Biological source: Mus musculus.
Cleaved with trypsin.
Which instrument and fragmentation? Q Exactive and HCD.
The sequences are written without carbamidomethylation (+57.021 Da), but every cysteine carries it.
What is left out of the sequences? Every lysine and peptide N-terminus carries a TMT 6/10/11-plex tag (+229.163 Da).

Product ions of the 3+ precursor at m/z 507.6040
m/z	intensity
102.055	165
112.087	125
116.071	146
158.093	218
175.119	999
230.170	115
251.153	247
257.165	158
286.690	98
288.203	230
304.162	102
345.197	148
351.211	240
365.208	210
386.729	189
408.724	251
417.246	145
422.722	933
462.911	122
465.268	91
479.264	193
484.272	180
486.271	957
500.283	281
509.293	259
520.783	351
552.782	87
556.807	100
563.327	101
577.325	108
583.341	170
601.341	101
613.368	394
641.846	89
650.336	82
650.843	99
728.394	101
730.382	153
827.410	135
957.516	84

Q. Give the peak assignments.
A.
y1 +R 175.119
y2 +E 304.162
y3 +L 417.246
b1 +D 345.197
b2^2+ +R 251.153
b4^2+ +VE 365.208
b5^2+ +D 422.722
b6 +L 957.516
b6^2+ 479.264
b7^2+ +M(+15.99) 552.782
y1-17 158.093
y4-64 500.283
y5-64 613.368
y6-64 728.394
b2-17 484.272
b3-17 583.341
b5-17 827.410
parent-64^3+ 486.271
imm E 102.055
imm R-17 112.087
whole tag 230.170

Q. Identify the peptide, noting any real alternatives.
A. DRVEDLM(+15.99)LER
Confidence: very strong, 99%
Also possible: n/a

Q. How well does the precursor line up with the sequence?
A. Calc. m/z 507.6029, error +2.3 ppm.